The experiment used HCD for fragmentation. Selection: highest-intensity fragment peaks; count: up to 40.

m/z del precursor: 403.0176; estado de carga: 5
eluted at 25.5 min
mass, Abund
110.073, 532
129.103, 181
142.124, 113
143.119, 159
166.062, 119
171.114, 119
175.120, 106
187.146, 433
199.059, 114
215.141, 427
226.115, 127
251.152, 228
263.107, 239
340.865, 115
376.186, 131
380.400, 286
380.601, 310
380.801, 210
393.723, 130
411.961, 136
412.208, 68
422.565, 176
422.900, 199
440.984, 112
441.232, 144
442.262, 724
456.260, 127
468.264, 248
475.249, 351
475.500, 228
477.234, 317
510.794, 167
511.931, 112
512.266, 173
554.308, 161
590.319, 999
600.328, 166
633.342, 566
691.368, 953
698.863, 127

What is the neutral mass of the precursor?
2010.052 Da, the result of (m/z minus 1.00728) times 5.

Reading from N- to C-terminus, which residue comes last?
Arginine, symbol R.

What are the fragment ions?
175.120 is y1 +R; 456.260 is y4 +PSP; 442.262 is y8++; 510.794 is y9++ +H; 340.865 is y9+++; 554.308 is y10++ +S; 633.342 is y12++ +GT; 422.565 is y12+++; 698.863 is y13++ +M; 511.931 is y14+++ +H; 380.400 is y17^5 +HVQ; 251.152 is b2 +LH; 110.073 is immonium H; 380.601 is y17^5 iso1; 380.801 is y17^5 iso2; 422.900 is y12+++ iso1; 512.266 is y14+++ iso1

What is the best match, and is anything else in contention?
LHVQHMGTSHGITRPSPR
Estimated confidence: firm, 99%
Next best: n/a